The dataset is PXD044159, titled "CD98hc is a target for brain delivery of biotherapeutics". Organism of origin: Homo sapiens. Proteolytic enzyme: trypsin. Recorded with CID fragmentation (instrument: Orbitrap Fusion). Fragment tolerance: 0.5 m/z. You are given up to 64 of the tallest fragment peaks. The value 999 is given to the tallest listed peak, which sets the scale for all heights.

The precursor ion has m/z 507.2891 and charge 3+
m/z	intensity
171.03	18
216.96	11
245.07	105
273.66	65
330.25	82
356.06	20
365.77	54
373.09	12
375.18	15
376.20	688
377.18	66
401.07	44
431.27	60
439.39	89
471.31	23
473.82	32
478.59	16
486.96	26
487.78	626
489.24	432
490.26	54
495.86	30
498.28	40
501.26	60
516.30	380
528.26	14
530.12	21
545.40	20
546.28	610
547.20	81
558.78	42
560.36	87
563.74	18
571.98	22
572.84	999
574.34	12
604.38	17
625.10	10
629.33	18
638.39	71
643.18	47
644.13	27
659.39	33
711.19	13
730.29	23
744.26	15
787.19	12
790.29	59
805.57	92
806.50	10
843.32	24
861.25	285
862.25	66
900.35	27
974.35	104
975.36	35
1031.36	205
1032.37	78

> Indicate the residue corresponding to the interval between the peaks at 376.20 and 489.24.
Gap: 113.04 | Match: leucine or isoleucine (L/I) | Residue mass: 113.08

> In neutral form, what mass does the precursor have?
By the relation M = (m/z − 1.00728) × 3, M is 1518.845 Da.

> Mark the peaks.
376.20 -> y1+ +K[TMT6plex] | 489.24 -> y2+ +I | 546.28 -> y3+ +G | 273.66 -> y3++ | 659.39 -> y4+ +I | 330.25 -> y4++ | 730.29 -> y5+ +A | 365.77 -> y5++ | 439.39 -> y6++ +F | 495.86 -> y7++ +L | 560.36 -> y8++ +E | 638.39 -> y10++ +GV | 401.07 -> b4+ | 530.12 -> b5+ +E | 643.18 -> b6+ +L | 790.29 -> b7+ +F | 861.25 -> b8+ +A | 974.35 -> b9+ +I | 487.78 -> b9++ | 1031.36 -> b10+ +G | 516.30 -> b10++ | 572.84 -> b11++ +I | 471.31 -> y2-H2O+ | 843.32 -> b8-H2O+ | 245.07 -> b2+ or y2++ | 377.18 -> y1+ isotope | 490.26 -> y2+ isotope | 547.20 -> y3+ isotope | 862.25 -> b8+ isotope | 975.36 -> b9+ isotope | 1032.37 -> b10+ isotope

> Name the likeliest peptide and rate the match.
DEGVELFAIGIK[TMT6plex] - almost certain, 99%

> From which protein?
Collagen alpha-1(XII) chain (COL12A1, Q99715), residues 1325 to 1336.

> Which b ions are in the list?
b4, b5, b6, b7, b8, b9, b10 and b11.

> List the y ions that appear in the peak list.
y1, y2, y3, y4, y5, y6, y7, y8 and y10.

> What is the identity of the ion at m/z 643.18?
The signal at m/z 643.18 is annotated b6+: the first 6 residues (DEGVEL), charge 1+.